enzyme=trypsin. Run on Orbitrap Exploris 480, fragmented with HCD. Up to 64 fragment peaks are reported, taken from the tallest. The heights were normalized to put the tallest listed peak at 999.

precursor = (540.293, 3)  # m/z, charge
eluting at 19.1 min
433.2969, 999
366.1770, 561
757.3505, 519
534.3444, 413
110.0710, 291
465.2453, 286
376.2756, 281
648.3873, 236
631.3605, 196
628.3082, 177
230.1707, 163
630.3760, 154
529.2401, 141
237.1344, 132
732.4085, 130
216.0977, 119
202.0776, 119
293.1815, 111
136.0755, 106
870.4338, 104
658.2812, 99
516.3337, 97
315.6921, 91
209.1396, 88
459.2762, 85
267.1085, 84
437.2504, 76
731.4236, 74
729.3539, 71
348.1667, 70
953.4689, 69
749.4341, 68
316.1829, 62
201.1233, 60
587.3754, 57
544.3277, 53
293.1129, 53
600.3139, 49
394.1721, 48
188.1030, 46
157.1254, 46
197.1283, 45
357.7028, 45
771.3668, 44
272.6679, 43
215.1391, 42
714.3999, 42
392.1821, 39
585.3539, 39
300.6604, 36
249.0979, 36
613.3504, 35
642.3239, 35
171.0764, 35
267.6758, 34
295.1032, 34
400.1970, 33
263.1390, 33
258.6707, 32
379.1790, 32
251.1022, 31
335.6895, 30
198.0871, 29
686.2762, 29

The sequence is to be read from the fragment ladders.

For the precursor at m/z 540.293 in charge state 3+, the neutral mass is 1617.857 Da.

Take water plus a proton (19.018) as the start and read the y series from the C-terminus:
y1 376.2756: +357.2578 = K(+229.16)
y2 433.2969: +57.0213 = G
y3 534.3444: +101.0475 = T
y4 648.3873: +114.0429 = N
y5 749.4341: +101.0468 = T
From the last y ion to the intact peptide (MH+): 869.43 = an unread stretch

The b-ion series, read from the N-terminus, with a start of 1.007 (one proton):
b? 366.1770: +365.1697 = an unread stretch
b? 465.2453: +99.0683 = V
b? 628.3082: +163.0629 = Y
b? 757.3505: +129.0423 = E
b? 870.4338: +113.0833 = L/I

Combined: <gap 365.1697>VYELTNTGK(+229.16). These steps give only the mass of each gap. Mass does not tell L from I, so L stands for either.

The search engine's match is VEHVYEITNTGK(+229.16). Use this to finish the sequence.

The gap of 365.1697 is VEH, calculated 365.170.
Peptide mass: 1617.857 Da (calculated).

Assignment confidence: 0.99
What each peak is: y2 433.2969; b3 366.1770; b6 757.3505; y3 534.3444; imm H 110.0710; b4 465.2453; y1 376.2756; y4 648.3873; y4-NH3 631.3605; b5 628.3082; whole tag 230.1707; y4-H2O 630.3760; int EHVY 529.2401; int HV 237.1344; y5-NH3 732.4085; int TN 216.0977; imm Y 136.0755; b7 870.4338; y3-H2O 516.3337; y4-H2O²⁺ 315.6921; int HV-CO 209.1396; int EH 267.1085; a4 437.2504; y5-H2O 731.4236; a6 729.3539; b3-H2O 348.1667; b8-H2O 953.4689; y5 749.4341; y4-NH3²⁺ 316.1829; a2 201.1233; int YE 293.1129; a5 600.3139; int TN-CO 188.1030; int IT-H2O 197.1283; int IT 215.1391; int VYE 392.1821; int EH-H2O 249.0979; y3²⁺ 267.6758; int HVY 400.1970; int VY 263.1390; y3-H2O²⁺ 258.6707; b6²⁺ 379.1790; int TN-H2O 198.0871